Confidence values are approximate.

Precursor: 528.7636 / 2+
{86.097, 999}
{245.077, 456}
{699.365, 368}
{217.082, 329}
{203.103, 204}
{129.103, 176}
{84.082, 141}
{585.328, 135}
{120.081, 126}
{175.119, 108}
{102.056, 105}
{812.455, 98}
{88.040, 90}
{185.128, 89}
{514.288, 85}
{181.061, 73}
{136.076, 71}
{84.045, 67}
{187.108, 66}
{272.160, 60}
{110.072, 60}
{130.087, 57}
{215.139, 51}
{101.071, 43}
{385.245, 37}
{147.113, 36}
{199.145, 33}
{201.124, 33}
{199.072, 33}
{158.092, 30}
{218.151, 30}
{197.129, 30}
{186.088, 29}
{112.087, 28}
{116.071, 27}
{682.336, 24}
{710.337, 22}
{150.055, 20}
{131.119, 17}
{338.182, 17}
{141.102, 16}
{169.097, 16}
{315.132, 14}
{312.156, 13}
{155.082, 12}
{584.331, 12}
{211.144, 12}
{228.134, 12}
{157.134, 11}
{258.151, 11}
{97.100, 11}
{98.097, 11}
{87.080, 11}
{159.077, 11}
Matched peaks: 185.13 (y1), 272.16 (y2), 385.25 (y3), 514.29 (y4), 585.33 (y5), 699.37 (y6), 812.46 (y7), 245.08 (b2), 682.34 (y6-NH3), 88.04 (a1), 217.08 (a2), 158.09 (int. NA-CO), 186.09 (int. NA), 201.12 (int. IS), 228.13 (int. IN), 315.13 (int. NAE), 84.05 (imm E-H2O), 86.10 (imm L/I), 102.06 (imm E)
Proposed peptide: DEINAEISR[Label:13C(6)15N(4)] (99%)
PTMs: a heavy SILAC label on R9
Precursor error: +0.4 ppm
Matched intensity: 65%
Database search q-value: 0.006
Order taken from the database: D1-E2

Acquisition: Digestion was done with trypsin. Mass spectrometer used: Q Exactive Plus. Fragment m/z values are singly charged equivalents where a charge could be assigned, and as recorded otherwise.